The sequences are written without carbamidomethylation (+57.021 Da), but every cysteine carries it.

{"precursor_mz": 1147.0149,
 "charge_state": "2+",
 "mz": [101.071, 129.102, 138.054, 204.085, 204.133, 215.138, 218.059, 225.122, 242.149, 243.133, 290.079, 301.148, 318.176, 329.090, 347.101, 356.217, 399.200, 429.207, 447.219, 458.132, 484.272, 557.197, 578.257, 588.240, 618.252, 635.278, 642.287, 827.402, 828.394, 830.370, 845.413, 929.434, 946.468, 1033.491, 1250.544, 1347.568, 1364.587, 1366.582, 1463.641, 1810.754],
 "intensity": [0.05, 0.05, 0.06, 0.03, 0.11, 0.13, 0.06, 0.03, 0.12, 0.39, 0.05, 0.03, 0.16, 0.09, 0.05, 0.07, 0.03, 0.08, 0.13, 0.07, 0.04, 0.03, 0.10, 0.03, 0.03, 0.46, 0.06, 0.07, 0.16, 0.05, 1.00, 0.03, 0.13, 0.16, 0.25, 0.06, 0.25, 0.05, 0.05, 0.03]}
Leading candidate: LELQGCEVNGCSTPLGMENGK
Confidence in the match: 99%
Modified residues: only the fixed ones
Monoisotopic mass: 2292.0185 Da
Precursor error: -1.4 ppm
Bond coverage: 14 of 20
Source protein: Coagulation factor V (F5, P12259)
Neutral mass: 2292.015 Da
Order not shown by the fragments: L1-E2, G5-E7, G10-C11, P14-L15, G20-K21
Labelled peaks:
ion	m/z
y2	204.133
y3	318.176
y4	447.219
y5	578.257
y6	635.278
y8	845.413
y9	946.468
y10	1033.491
y12	1250.544
y13	1364.587
y14	1463.641
b2	243.133
b3	356.217
b4	484.272
b7	830.370
b8	929.434
b12	1347.568
y1-H2O	129.102
y3-NH3	301.148
y4-H2O	429.207
y6-NH3	618.252
y8-H2O	827.402
y8-NH3	828.394
b2-H2O	225.122
a2	215.138
int. GC	218.059
int. LQ	242.149
int. CE	290.079
int. GCE-H2O	329.090
int. GCE	347.101
int. PLGMEN	642.287
imm(Q)	101.071

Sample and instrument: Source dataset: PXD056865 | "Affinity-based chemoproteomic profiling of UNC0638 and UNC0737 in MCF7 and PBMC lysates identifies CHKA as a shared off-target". Material from Homo sapiens was analysed. Experimental condition: strain: peripheral blood mononuclear cells; material: whole cell lysate; extract: affinity pull-down on immobilised UNC0965 (biotinylated UNC0638). Cleavage enzyme: trypsin. Data were collected on Q Exactive. These are deconvoluted peaks, so an ion of higher charge, the precursor included, can appear at its 1+ m/z.